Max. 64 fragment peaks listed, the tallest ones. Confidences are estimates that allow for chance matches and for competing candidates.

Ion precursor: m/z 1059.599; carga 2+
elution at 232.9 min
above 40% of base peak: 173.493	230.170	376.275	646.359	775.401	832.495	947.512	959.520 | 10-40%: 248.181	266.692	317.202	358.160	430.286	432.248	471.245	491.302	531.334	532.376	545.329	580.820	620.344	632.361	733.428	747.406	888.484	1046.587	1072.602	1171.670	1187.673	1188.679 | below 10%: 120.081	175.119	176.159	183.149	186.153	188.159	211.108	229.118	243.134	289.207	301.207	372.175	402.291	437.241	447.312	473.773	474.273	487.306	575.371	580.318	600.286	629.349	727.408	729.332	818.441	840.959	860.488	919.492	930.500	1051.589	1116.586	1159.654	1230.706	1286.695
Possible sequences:
1) [+229.1629]-SLTDELALVDVLEDK[+229.1629] - 99%
Mods: a TMT 6/10/11-plex tag on the N-terminus and a TMT 6/10/11-plex tag on K15 | Elemental formula: C88[13C]8H162N18[15N]2O32 | Calculated mass: 2117.1873 Da | Cleavages seen: 14 of 14 | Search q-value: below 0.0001 | Neutral mass: 2117.183 Da | Order taken from the database: none
Interpreted peaks:
m/z 230.17: cleaved tag
m/z 376.28: y1+
m/z 646.36: b4+
m/z 959.52: b7+
m/z 947.51: y6+
m/z 832.50: y5+
m/z 775.40: b5+
m/z 888.48: b6+
m/z 317.20: b1+
m/z 1072.60: b8+
m/z 358.16: int(DEL)
m/z 733.43: y4+
m/z 491.30: y2+
m/z 430.29: b2+
m/z 1046.59: y7+
m/z 531.33: b3+
m/z 620.34: y3+
m/z 1171.67: b9+
m/z 747.41: a5+
m/z 402.29: a2+
m/z 860.49: a6+
m/z 474.27: y2-NH3+
m/z 1159.65: y8+
m/z 1286.70: b10+
m/z 1230.71: y9+
m/z 289.21: a1+
m/z 930.50: y6-NH3+
m/z 243.13: int(EL)

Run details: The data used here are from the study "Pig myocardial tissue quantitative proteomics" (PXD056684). The sample derives from Sus scrofa domesticus. Conditions of this sample: strain: Large White; material: myocardial tissue. Proteins were subjected to digestion with trypsin. The instrument in this experiment was Orbitrap Fusion; ions were fragmented by HCD.